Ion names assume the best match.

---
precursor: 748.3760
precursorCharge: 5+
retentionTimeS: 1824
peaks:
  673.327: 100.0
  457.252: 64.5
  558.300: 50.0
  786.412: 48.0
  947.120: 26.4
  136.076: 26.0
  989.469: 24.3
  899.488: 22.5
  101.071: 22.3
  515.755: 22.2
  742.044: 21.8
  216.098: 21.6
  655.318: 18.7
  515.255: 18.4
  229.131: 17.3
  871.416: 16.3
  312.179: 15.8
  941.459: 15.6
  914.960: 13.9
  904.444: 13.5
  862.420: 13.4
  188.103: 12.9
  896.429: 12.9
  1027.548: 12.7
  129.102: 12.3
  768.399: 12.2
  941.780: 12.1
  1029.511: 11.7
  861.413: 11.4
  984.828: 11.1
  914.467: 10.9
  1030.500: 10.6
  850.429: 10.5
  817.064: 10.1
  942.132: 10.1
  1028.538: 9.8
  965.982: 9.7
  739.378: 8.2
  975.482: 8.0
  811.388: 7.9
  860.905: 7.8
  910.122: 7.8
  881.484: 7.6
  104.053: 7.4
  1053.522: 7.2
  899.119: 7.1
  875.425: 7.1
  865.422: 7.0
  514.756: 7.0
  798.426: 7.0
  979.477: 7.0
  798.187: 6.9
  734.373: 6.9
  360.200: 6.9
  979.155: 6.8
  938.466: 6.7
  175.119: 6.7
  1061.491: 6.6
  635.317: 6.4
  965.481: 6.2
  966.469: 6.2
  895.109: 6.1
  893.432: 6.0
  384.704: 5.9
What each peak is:
m/z 673.327: y6
m/z 457.252: y4
m/z 558.300: y5
m/z 786.412: y7
m/z 947.120: b26+++
m/z 136.076: imm Y
m/z 989.469: b18++
m/z 899.488: y8
m/z 101.071: imm Q
m/z 216.098: b2
m/z 655.318: y6-H2O
m/z 229.131: y4++
m/z 871.416: b24+++
m/z 904.444: b25+++
m/z 188.103: a2
m/z 896.429: b17++
m/z 1027.548: y9
m/z 768.399: y7-H2O
m/z 861.413: b16++ iso1
m/z 984.828: b27+++
m/z 817.064: b23+++
m/z 860.905: b16++
m/z 881.484: y8-H2O
m/z 104.053: imm M
m/z 1053.522: b19++
m/z 360.200: y3
m/z 175.119: y1
m/z 384.704: y7-H2O++
Possible sequences:
1) NTMSQGAGKQPSDRYVAWKAGSQYVQLLDTPANR	90%
Chemical formula: C161H253N49O52S; Calculated monoisotopic mass: 3736.8380 Da; Explained intensity: 63%

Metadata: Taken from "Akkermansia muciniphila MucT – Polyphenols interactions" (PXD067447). Species sampled: Akkermansia muciniphila ATCC BAA-835. Sample details: strain: MucT (ATCC BAA-835); material: cells; medium: basal medium; treatment: vehicle control; time: 12 h. The digesting enzyme was trypsin. Measured on Orbitrap Exploris 480 (HCD).